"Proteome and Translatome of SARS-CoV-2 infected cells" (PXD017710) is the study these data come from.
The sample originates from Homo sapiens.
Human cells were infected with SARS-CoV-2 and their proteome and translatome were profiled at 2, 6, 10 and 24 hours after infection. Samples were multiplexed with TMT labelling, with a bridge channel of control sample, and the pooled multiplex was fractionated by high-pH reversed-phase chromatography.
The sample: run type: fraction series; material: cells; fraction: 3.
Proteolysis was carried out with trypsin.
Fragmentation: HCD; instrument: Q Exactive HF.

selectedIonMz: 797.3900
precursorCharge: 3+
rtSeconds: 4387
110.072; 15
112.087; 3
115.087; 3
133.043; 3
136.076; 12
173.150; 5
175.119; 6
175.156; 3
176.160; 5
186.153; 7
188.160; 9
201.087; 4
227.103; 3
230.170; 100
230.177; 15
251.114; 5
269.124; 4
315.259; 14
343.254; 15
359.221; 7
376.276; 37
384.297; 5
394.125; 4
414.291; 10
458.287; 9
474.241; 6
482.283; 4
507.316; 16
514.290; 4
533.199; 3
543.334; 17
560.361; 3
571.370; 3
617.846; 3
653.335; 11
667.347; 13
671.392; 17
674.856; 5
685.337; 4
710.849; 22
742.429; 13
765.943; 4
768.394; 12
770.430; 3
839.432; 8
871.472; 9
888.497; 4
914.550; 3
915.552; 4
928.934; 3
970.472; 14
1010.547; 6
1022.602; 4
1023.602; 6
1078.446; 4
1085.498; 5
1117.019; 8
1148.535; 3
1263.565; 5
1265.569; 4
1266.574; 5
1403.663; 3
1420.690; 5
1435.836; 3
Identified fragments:
imm R-NH3: 112.087
imm C(cam): 133.043
imm Y: 136.076
int. AE: 201.087
whole tag: 230.170
a1: 315.259
b1: 343.254
y1: 376.276
int. YDD: 394.125
b2: 414.291
y2: 507.316
b7²⁺: 514.290
b3: 543.334
b9²⁺: 653.335
y3: 667.347
b4: 671.392
b10²⁺: 710.849
b5: 742.429
y4: 768.394
y5: 839.432
b6: 871.472
y6: 970.472
b7-NH3: 1010.547
y7: 1085.498
b10-NH3: 1403.663
b10: 1420.690
ID: [+229.1629]-LAEQAERYDDMATC[+57.0215]MK[+229.1629]
ID confidence: 99%
Formula: C94[13C]8H166N24[15N]2O33S3
Theoretical neutral mass: 2389.1482 Da
Mass error: -0.0 ppm
Share of listed intensity explained: 66%
Cleavages seen: 14 of 15
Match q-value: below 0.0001
From protein: 14-3-3 protein theta (YWHAQ, P27348)
Location: 12-27
Taxon: Homo sapiens
Precursor neutral mass: 2389.148 Da
Order taken from the database: Y8-D9